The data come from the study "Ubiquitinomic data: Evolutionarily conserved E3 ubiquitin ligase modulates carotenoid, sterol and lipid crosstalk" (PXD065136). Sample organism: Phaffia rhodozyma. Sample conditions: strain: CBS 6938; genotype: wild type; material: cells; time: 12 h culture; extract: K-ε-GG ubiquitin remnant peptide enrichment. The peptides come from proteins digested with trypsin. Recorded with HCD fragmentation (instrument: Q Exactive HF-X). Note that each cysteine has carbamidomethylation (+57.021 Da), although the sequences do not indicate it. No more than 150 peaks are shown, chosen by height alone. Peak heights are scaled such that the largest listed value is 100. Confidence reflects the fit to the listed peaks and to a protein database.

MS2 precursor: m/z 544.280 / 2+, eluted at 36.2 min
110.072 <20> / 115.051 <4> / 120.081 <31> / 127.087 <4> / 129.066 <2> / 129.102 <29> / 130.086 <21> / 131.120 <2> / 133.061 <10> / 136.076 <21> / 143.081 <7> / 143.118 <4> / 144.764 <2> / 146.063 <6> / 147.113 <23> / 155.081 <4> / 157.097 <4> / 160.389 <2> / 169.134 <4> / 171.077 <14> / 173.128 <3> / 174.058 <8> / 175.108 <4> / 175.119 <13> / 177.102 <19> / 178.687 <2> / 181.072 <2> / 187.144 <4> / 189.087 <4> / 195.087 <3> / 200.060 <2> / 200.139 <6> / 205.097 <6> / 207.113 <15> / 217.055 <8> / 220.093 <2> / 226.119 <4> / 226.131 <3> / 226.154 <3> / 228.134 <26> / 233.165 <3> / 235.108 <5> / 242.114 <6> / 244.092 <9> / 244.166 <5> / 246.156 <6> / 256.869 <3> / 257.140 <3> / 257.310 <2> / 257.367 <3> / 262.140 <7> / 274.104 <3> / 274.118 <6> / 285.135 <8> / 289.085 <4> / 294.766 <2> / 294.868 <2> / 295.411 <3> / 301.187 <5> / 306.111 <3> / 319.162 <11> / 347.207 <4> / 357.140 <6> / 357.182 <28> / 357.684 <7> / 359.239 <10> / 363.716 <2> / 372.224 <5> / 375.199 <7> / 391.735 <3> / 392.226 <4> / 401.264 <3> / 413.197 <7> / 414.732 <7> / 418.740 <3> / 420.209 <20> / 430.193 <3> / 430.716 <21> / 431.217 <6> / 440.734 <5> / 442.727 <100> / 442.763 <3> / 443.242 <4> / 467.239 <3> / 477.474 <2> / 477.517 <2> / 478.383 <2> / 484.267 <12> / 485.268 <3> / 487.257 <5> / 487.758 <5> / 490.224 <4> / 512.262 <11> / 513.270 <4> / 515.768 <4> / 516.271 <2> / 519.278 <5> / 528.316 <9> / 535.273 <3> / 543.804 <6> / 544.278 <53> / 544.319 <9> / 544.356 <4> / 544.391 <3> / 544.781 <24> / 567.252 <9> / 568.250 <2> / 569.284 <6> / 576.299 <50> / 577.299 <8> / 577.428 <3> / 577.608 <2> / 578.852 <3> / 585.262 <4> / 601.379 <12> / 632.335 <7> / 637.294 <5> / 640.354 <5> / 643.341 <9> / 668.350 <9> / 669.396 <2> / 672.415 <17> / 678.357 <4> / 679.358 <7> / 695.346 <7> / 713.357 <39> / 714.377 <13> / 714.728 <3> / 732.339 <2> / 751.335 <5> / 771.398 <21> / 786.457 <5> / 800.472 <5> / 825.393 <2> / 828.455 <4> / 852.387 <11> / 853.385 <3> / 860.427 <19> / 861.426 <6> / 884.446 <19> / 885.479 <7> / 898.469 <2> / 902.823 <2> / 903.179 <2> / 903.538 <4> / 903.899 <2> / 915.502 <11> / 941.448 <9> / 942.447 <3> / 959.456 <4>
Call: GGLFHGVTGDK
Confidence: secure
Mods: none
Explained intensity: 43%
Cleavages seen: 10 of 10
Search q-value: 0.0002
Protein match: Acetylglutamate kinase arg6 (A0A0F7SRB3)
Organism: Phaffia rhodozyma
Precursor neutral mass: 1086.545 Da
Order not fixed by the main ion series: none
Marked peaks:
147.113,y1
262.140,y2
319.162,y3
420.209,y4
519.278,y5
576.299,y6
713.357,y7
357.182,y7 2+
860.427,y8
430.716,y8 2+
487.257,y9 2+
515.768,y10 2+
115.051,b2
228.134,b3
375.199,b4
512.262,b5
569.284,b6
668.350,b7
941.448,b10
129.102,y1-H2O
130.086,y1-NH3
695.346,y7-H2O
200.139,a3
347.207,a4
484.267,a5
640.354,a7
535.273,prec-H2O 2+
544.278,prec 2+
274.104,internal TGD
110.072,imm(H)
120.081,imm(F)
357.684,y7 2+ M+1
431.217,y8 2+ M+1
485.268,a5 M+1
487.758,y9 2+ M+1
513.270,b5 M+1
516.271,y10 2+ M+1
577.299,y6 M+1
861.426,y8 M+1
942.447,b10 M+1